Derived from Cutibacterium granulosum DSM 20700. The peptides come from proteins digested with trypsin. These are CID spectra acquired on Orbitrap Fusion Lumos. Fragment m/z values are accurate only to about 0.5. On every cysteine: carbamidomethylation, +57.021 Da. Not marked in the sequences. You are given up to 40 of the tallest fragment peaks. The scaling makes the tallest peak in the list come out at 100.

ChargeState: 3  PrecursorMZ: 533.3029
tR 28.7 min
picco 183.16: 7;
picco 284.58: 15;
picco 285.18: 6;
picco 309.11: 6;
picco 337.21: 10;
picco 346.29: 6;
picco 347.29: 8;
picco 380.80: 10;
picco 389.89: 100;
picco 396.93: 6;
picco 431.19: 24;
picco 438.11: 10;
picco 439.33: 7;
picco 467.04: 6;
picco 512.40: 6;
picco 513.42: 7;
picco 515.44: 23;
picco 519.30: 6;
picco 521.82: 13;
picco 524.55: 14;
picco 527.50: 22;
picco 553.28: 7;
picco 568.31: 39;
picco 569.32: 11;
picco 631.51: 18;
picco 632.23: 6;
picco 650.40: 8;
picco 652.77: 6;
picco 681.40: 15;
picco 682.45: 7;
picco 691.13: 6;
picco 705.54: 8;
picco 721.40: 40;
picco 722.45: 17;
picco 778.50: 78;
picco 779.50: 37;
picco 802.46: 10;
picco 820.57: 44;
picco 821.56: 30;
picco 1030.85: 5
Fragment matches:
m/z 431.19: y3
m/z 568.31: y4
m/z 284.58: y4++
m/z 681.40: y5
m/z 778.50: y6
m/z 631.51: y11++
m/z 467.04: y12+++
m/z 337.21: b4
m/z 438.11: b5
m/z 650.40: b7
m/z 721.40: b8
m/z 820.57: b9
m/z 691.13: y12-H2O++
m/z 519.30: b6-H2O
m/z 802.46: b9-H2O
m/z 309.11: a4
m/z 389.89: y6++ or b12+++
m/z 527.50: prec-H2O+++
m/z 569.32: y4 isotope
m/z 682.45: y5 isotope
m/z 722.45: b8 isotope
m/z 779.50: y6 isotope
m/z 821.56: b9 isotope
Shortlist:
- GAAHTVLAVPIHQQR | 0.99
Formula: C70H116N24O19
Explained intensity: 79%
Backbone bonds with an ion: 9 of 14
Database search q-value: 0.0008
Source protein: Arginine deiminase (arcA, U1EWG7)
Measured neutral mass: 1596.887 Da
Residues the ladder does not order: G1-A3, V6-L7, Q13-R15